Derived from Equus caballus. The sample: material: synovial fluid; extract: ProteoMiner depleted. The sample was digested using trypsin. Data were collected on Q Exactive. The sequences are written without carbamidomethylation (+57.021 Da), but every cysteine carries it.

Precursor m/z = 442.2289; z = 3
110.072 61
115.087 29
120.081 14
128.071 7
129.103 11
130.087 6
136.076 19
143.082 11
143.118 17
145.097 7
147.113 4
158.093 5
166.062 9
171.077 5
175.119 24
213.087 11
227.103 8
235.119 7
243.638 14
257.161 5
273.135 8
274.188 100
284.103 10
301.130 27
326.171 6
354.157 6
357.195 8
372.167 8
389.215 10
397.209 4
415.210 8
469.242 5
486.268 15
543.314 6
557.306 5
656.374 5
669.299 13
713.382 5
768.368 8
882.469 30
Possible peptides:
1) AAYHPEVAPDVR [very strong]
Elemental formula: C59H89N17O18
Share of listed intensity explained: 78%
Backbone bonds with an ion: 8 of 11
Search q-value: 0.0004
Organism: Equus caballus
Termini: one end was not made by the enzyme
Residues whose order the peaks leave open: Y3-H4, P5-E6
Interpreted peaks: {"274.188": "y2", "110.072": "Imm-H", "882.469": "y8", "115.087": "a2", "301.130": "int. YH", "175.119": "y1", "136.076": "Imm-Y", "486.268": "y4", "243.638": "y4^2", "669.299": "b6", "143.082": "b2", "213.087": "int. PD", "389.215": "y3", "273.135": "int. YH-CO", "372.167": "int. AYH", "227.103": "int. PE", "768.368": "b7", "235.119": "int. HP", "326.171": "int. PEV", "656.374": "y6", "257.161": "y2-NH3", "557.306": "y5", "469.242": "y4-NH3", "158.093": "y1-NH3", "397.209": "int. PEVA"}